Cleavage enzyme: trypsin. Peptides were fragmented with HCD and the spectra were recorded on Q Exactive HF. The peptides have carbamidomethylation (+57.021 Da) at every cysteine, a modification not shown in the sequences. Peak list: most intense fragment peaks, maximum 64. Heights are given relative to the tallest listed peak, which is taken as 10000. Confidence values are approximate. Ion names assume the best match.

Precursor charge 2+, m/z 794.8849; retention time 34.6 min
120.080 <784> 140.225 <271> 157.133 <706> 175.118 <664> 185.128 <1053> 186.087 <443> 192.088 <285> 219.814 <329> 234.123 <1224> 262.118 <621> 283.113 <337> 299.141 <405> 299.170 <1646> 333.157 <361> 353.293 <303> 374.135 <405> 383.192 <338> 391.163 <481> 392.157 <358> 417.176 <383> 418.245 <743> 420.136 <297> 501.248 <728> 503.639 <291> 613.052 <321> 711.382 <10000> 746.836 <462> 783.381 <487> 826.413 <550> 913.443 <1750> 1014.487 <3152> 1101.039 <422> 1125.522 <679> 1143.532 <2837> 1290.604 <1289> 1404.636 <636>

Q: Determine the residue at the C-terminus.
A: Arginine [R].

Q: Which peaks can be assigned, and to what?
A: 711.38: y5, 1014.49: y8, 1143.53: y9, 913.44: y7, 299.17: b3, 1290.60: y10, 234.12: internal NF-CO, 185.13: b2, 120.08: Imm-F, 501.25: y3, 157.13: a2, 1125.52: y9-H2O, 175.12: y1, 1404.64: y11, 262.12: internal NF, 826.41: y6, 391.16: internal NFE, 186.09: internal AN, 333.16: internal ANF

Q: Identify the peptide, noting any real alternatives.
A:
* IANFETSDPIYYR (0.99)

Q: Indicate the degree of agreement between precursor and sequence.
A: The calculated m/z is 794.8857, so the error is -1.1 ppm.

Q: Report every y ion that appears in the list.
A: y1, y3, y5, y6, y7, y8, y9, y10 and y11.